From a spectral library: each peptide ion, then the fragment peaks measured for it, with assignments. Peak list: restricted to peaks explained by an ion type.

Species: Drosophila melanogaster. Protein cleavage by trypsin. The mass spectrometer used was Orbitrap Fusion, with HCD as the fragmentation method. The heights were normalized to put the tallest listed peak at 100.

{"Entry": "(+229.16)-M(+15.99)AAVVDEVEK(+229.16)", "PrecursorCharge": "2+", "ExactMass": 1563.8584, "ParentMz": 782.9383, "mz": [230.170,376.275,377.204,384.243,448.241,455.280,505.317,519.279,554.349,604.385,618.347,653.417,715.416,717.417,733.428,750.937,768.443,832.441,848.454,897.486,947.523,996.554,1046.591,1117.629,1125.597,1188.665], "rel": [45,20,5,6,3,16,10,5,15,8,4,7,2,2,15,100,16,3,12,10,13,5,7,7,6,8], "ann": ["cleaved tag","y_1","b_1","b_2-CH4SO","b_2","b_3-CH4SO","y_2","b_3","b_4-CH4SO","y_3","b_4","b_5-CH4SO","y_4-H2O","b_5","y_4","precursor-CH4SO++","b_6-CH4SO","b_6","y_5","b_7-CH4SO","y_6","b_8-CH4SO","y_7","y_8","b_9-CH4SO","y_9"]}
Confidence: almost certain, 99%

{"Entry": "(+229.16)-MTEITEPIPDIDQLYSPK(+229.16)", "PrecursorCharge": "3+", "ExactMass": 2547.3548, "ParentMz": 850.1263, "mz": [136.076,183.149,185.092,201.123,211.144,213.087,229.118,230.170,244.093,326.171,333.216,357.177,361.211,376.276,441.198,462.258,473.328,542.350,560.361,563.306,569.257,591.301,676.390,682.341,704.385,723.424,787.422,805.433,836.508,906.481,916.466,934.476,947.540,964.567,1031.528,1079.594,1116.617,1144.612,1404.758,1405.760], "rel": [5,9,8,4,3,46,4,35,11,16,3,8,8,33,28,7,100,4,46,5,18,42,6,5,34,54,12,26,12,10,13,66,5,4,26,5,9,32,3,4], "ann": ["imm. Y","int(PI-CO)","int(SP)","int(DI-CO)","int(PI)","int(PD)","int(DI)","cleaved tag","int(DQ)","int(IPD)","a_1","int(IDQ)","b_1","y_1","int(PDID)","b_2","y_2","y_3-H2O","y_3","a_3","int(PDIDQ)","b_3","a_4","int(PDIDQL)","b_4","y_4","b_5-H2O","b_5","y_5","a_6","b_6-H2O","b_6","y_6-NH3","y_6","b_7","y_7","a_8","b_8","y_10","y_10 isotope"]}
Confidence: almost certain, 99%

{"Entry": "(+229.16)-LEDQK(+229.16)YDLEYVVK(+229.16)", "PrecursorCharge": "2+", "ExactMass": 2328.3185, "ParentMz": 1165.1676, "mz": [230.170,315.259,343.254,376.275,444.301,472.297,475.344,574.412,587.324,675.869,687.388,715.382,732.410,737.475,764.413,796.932,807.979,863.497,866.519,872.008,878.463,927.999,929.522,977.531,979.602,994.043,1044.646,1072.640,1094.630,1156.164,1156.661,1207.712,1235.702,1257.692,1350.729,1463.813,1564.862,1592.855,1727.917,1743.005,1755.917,1854.986], "rel": [100,10,13,73,4,14,40,18,57,20,4,11,11,22,9,25,4,6,7,15,20,9,4,3,27,3,10,19,10,3,8,5,6,9,44,7,4,19,3,4,11,7], "ann": ["cleaved tag","a_1","b_1","y_1","a_2","b_2","y_2","y_3","b_3","b_7++","a_4","b_4","b_8++","y_4","int(DQK(+229.16)Y)","b_9++","y_9++","y_10-NH3++","y_5","y_10++","b_10++","b_11++","y_11++","b_12++","y_6","y_12++","a_5","b_5","y_7","precursor-H2O++","precursor-NH3++","a_6","b_6","y_8","b_7","b_8","a_9","b_9","a_10","y_10","b_10","b_11"]}
Confidence: almost certain, 99%